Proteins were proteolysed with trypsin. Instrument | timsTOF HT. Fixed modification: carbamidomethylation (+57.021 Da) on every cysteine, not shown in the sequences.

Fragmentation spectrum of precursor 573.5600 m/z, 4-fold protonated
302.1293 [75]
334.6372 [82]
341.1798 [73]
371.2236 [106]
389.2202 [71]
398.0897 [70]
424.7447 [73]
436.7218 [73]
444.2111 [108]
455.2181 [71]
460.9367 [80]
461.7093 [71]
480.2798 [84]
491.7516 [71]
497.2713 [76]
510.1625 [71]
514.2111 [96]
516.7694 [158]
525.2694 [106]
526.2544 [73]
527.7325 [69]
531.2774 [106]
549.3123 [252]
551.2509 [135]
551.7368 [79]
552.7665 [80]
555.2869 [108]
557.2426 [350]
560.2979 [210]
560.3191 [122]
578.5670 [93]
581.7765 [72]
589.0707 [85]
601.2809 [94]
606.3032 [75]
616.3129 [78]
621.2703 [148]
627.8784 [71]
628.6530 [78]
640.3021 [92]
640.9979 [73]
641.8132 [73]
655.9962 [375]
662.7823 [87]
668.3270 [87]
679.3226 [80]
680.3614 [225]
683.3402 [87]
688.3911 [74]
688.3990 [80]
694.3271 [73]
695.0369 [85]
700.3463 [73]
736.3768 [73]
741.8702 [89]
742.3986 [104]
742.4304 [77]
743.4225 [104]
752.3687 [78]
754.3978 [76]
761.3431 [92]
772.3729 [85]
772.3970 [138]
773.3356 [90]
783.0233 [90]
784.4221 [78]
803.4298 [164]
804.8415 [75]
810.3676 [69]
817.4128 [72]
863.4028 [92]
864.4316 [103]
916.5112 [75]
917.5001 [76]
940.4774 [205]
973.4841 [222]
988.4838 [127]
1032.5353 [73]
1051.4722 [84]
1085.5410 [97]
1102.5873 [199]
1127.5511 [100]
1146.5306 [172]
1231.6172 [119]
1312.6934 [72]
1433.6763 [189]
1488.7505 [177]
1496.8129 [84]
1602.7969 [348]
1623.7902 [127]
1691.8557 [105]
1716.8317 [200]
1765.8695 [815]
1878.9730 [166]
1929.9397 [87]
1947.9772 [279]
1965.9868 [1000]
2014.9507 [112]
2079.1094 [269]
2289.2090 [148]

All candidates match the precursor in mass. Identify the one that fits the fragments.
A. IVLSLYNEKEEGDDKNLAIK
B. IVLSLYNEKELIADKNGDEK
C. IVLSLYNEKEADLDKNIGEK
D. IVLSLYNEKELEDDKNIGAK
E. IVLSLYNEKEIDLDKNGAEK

The answer is C.

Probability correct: 99%
Ion assignments: {"1965.9868": "y17", "1765.8695": "y15", "655.9962": "y17³⁺", "1602.7969": "y14", "1947.9772": "y17-H2O", "680.3614": "y12²⁺", "560.2979": "y5", "1102.5873": "y10", "1488.7505": "y13", "1878.9730": "y16", "803.4298": "y7", "1231.6172": "y11", "444.2111": "int. KEAD", "1085.5410": "y10-NH3", "688.3990": "y6", "616.3129": "y11²⁺", "916.5112": "y8", "736.3768": "b13-NH3²⁺"}